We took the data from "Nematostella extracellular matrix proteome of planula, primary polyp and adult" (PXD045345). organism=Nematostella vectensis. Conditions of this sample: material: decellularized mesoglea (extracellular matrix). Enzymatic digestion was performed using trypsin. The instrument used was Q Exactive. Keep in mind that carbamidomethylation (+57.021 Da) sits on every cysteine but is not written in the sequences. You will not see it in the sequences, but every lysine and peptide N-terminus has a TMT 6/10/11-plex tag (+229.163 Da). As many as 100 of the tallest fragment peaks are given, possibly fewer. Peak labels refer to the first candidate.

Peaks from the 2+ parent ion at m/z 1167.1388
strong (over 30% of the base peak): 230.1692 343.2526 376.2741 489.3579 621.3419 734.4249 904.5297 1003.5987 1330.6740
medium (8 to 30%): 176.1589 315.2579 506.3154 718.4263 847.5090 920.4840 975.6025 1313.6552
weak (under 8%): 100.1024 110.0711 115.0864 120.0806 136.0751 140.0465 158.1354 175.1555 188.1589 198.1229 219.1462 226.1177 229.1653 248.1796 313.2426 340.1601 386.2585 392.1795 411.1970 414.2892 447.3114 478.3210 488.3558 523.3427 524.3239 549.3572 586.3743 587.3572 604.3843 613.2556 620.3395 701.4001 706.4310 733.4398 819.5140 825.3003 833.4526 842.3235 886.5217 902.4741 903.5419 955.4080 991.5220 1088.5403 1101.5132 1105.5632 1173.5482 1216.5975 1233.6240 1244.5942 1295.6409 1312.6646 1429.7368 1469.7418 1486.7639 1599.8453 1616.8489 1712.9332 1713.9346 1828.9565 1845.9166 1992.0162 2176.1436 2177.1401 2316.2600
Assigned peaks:
376.27 y1 +K
489.36 y2 +I
604.38 y3 +D
718.43 y4 +N
833.45 y5 +D
920.48 y6 +S
991.52 y7 +A
1105.56 y8 +N
1233.62 y9 +Q
1330.67 y10 +P
1429.74 y11 +V
1486.76 y12 +G
1599.85 y13 +L
1712.93 y14 +L
343.25 b1 +L
506.32 b2 +Y
621.34 b3 +D
734.42 b4 +L
847.51 b5 +L
904.53 b6 +G
1003.60 b7 +V
586.37 y3-18
587.36 y3-17
701.40 y4-17
902.47 y6-18
1088.54 y8-17
1216.60 y9-17
1312.66 y10-18
1313.66 y10-17
1469.74 y12-17
886.52 b6-18
315.26 a1
478.32 a2
706.43 a4
819.51 a5
975.60 a7
198.12 int PQ-28
226.12 int PQ
340.16 int PQN
392.18 int YDL
411.20 int PQNA
613.26 int PQNASD
136.08 Y immonium
230.17 tag ion
Assignment: LYDLLGVPQNASDNDIK, probability 99%
Mass error: -2.1 ppm
Backbone bonds with an ion: 16 of 16
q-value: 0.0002
From protein: Uncharacterized protein (NEMVEDRAFT_v1g118966, A7SHV1)
Position in protein: 6-22
Taxon: Nematostella vectensis
Stretches of unproven order: none